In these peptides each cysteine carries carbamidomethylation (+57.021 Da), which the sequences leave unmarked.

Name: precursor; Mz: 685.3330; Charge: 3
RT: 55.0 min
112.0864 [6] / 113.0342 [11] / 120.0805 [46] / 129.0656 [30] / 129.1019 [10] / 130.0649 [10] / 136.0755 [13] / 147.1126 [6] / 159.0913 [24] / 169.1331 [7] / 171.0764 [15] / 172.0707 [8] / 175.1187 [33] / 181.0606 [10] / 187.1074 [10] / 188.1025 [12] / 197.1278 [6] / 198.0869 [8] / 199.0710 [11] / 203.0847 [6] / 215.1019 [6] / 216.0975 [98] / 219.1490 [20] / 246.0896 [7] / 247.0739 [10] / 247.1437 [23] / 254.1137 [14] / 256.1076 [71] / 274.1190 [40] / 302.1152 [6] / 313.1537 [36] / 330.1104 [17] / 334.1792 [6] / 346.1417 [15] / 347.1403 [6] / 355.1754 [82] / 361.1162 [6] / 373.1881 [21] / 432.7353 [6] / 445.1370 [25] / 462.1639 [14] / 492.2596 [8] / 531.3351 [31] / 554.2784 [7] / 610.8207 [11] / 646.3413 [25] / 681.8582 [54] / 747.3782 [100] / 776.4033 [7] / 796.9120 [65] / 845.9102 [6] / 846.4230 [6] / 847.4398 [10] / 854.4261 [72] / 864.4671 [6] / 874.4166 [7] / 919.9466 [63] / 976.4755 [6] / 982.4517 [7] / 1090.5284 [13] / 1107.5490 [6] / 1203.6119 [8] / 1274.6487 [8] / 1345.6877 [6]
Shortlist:
  TNMDVMAALNEAFDTVRR, probability 99%
Modifications: none | Precursor mass error: +2.5 ppm | Bond coverage: 11 of 17 | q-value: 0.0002 | Measured neutral mass: 2052.977 Da
Fragment assignments:
175.1187 → y1
531.3351 → y4
864.4671 → y7
432.7353 → y7^2+
1107.5490 → y9
554.2784 → y9^2+
610.8207 → y10^2+
646.3413 → y11^2+
681.8582 → y12^2+
747.3782 → y13^2+
796.9120 → y14^2+
854.4261 → y15^2+
919.9466 → y16^2+
216.0975 → b2
347.1403 → b3
462.1639 → b4
776.4033 → y6-17
847.4398 → y7-17
976.4755 → y8-17
1090.5284 → y9-17
1203.6119 → y10-17
1274.6487 → y11-17
1345.6877 → y12-17
845.9102 → y15-17^2+
198.0869 → b2-18
199.0710 → b2-17
330.1104 → b3-17
445.1370 → b4-17
188.1025 → a2
187.1074 → internal-DV-28
203.0847 → internal-MA
215.1019 → internal-DV
246.0896 → internal-NM
247.0739 → internal-MD
274.1190 → internal-MAA
346.1417 → internal-MDV
361.1162 → internal-NMD
373.1881 → internal-VMAA
112.0864 → immonium R-17
120.0805 → immonium F

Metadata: Digested with trypsin. Mass spectrometer: Orbitrap Exploris 480. Fragmentation method: HCD.